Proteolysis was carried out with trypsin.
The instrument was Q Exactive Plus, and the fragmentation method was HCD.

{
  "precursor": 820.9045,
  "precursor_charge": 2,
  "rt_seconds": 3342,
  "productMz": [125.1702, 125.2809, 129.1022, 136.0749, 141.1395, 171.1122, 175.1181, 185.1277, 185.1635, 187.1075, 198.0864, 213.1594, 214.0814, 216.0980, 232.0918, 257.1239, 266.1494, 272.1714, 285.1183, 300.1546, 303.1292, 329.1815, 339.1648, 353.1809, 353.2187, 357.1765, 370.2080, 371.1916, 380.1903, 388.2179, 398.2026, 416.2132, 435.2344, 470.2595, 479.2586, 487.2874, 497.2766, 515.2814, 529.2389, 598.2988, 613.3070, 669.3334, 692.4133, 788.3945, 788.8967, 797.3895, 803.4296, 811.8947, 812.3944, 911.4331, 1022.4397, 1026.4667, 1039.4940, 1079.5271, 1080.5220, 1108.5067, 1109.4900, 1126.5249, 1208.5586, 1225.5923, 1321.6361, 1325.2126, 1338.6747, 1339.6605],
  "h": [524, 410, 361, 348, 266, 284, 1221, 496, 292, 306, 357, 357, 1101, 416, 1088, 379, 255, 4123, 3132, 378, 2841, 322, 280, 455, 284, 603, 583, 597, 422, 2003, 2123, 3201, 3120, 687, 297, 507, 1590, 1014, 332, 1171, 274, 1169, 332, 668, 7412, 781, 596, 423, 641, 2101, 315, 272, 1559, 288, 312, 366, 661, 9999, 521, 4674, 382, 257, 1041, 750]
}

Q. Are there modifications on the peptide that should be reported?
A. Modifications to report: none.

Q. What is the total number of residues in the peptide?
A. Residues: 15.

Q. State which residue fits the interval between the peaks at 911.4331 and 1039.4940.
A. The step is 128.0609; glutamine (Q) has residue mass 128.0586 and matches it.

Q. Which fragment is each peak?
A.
| m/z | ion |
|---|---|
| 175.1181 | y1 |
| 272.1714 | y2 |
| 435.2344 | y3 |
| 598.2988 | y4 |
| 669.3334 | y5 |
| 797.3895 | y6 |
| 911.4331 | y7 |
| 1039.4940 | y8 |
| 1126.5249 | y9 |
| 1225.5923 | y10 |
| 1338.6747 | y11 |
| 232.0918 | b3 |
| 303.1292 | b4 |
| 416.2132 | b5 |
| 515.2814 | b6 |
| 1108.5067 | y9-H2O |
| 1109.4900 | y9-NH3 |
| 1208.5586 | y10-NH3 |
| 214.0814 | b3-H2O |
| 285.1183 | b4-H2O |
| 398.2026 | b5-H2O |
| 388.2179 | a5 |
| 487.2874 | a6 |
| 811.8947 | p-H2O^2 |
| 812.3944 | p-NH3^2 |
| 185.1277 | internal AL |
| 185.1635 | internal LV-CO |
| 187.1075 | internal VS |
| 198.0864 | internal SQ-H2O |
| 213.1594 | internal LV |
| 216.0980 | internal SQ |
| 329.1815 | internal GSAL |
| 136.0749 | immonium Y |

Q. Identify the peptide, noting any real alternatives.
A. SGSALVSQNQAYYPR
How sure: secure, 99%
Other candidates: none in contention